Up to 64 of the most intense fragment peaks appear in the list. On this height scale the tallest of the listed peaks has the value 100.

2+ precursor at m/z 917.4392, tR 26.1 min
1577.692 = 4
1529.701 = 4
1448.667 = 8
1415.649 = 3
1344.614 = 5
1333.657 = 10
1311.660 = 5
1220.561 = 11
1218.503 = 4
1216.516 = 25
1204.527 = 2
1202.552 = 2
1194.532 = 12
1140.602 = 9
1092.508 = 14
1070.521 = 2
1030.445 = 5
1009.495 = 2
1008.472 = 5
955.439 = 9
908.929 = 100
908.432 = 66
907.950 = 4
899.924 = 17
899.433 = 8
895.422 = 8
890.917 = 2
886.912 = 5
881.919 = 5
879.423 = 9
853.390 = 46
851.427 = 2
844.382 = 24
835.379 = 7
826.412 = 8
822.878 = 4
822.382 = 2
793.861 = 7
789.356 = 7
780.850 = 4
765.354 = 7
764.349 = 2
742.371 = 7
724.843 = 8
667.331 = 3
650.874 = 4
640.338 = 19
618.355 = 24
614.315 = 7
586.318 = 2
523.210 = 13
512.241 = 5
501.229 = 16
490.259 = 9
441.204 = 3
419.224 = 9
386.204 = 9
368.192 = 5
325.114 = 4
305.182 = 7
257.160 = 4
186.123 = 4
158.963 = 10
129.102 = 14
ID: AGKEDIQHEADKANGTK plus a sodium ion in place of a proton (+21.982 Da), site not determined
Reliability: 0.90
Also possible: none
Marked peaks:
- y3+, 305.182
- y4+, 419.224
- y5+, 490.259
- y6+, 618.355
- y8+, 826.412
- y9+, 955.439
- y10+, 1092.508
- y11+, 1220.561
- y12+, 1333.657
- y12++, 667.331
- y13+, 1448.667
- y13++, 724.843
- y14+, 1577.692
- y14++, 789.356
- y16++, 881.919
- b3+, 257.160
- b4+, 386.204
- b5+, 501.229
- b6+, 614.315
- b7+, 742.371
- b8+, 879.423
- b9+, 1008.472
- b11+, 1216.516
- b12+, 1344.614
- b13+, 1415.649
- b14+, 1529.701
- b14++, 765.354
- b15++, 793.861
- b16++, 844.382
- y1-H2O+, 129.102
- y11-H2O+, 1202.552
- y14-NH3++, 780.850
- b4-H2O+, 368.192
- b16-H2O++, 835.379
- a6+, 586.318
- prec-H2O++, 908.432
- prec-NH3++, 908.929
- GK internal, 186.123

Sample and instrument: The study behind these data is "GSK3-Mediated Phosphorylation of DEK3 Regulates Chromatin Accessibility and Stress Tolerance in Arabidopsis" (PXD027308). The sample was prepared from Arabidopsis thaliana. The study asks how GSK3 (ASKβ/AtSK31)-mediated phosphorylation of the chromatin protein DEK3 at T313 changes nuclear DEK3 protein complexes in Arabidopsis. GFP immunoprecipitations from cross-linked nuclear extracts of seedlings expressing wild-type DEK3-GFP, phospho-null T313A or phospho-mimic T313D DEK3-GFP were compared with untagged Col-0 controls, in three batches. Experimental condition: material: seedling nuclei; time: 10 days old; genotype: DEK3-GFP wild type; treatment: GFP immunoprecipitation; extract: anti-GFP pull-down of cross-linked nuclear extract. The digesting enzyme was trypsin. Setup: Q Exactive, HCD.